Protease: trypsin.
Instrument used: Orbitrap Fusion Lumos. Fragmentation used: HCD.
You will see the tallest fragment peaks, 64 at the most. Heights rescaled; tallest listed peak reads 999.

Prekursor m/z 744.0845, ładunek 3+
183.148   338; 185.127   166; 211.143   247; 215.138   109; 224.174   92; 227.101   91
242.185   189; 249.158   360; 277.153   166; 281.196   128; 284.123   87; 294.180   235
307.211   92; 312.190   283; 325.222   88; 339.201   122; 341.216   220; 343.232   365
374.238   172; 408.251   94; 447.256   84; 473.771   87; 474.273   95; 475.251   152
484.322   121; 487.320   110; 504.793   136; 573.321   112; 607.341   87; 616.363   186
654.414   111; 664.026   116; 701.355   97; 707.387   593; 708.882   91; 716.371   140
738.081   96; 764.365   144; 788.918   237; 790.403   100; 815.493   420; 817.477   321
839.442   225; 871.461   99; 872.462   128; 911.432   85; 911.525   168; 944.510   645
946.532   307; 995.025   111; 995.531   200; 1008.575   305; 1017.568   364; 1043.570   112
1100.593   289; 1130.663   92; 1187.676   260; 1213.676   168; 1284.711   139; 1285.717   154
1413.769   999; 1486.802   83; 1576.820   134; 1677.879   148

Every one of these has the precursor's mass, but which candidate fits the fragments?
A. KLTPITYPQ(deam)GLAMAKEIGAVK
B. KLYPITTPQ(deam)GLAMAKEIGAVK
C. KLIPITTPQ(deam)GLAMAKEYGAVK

Option A.

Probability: 0.98
Explained peaks:
internal-PI-CO	183.148
internal-LA	185.127
internal-PI	211.143
internal-LT	215.138
b2-H2O	224.174
internal-PQ(deam)	227.101
b2	242.185
internal-PQ(deam)G	284.123
internal-LTP-H2O	294.180
internal-LTP	312.190
b3-H2O	325.222
internal-IGAV	341.216
b3	343.232
y4	374.238
y8++	408.251
y9++	473.771
y9++ M+1	474.273
internal-PITY	475.251
y5	487.320
b11++	607.341
y6	616.363
b6	654.414
y14++	707.387
precursor-H2O+++	738.081
y15++	788.918
y8	815.493
b7	817.477
y16++	839.442
b16++	872.462
y18++	944.510
y9	946.532
y19++	995.025
y19++ M+1	995.531
y10	1017.568
b9	1043.570
b10	1100.593
y11	1130.663
y12	1187.676
b11	1213.676
b12	1284.711
b12 M+1	1285.717
y14	1413.769
y15	1576.820
y16	1677.879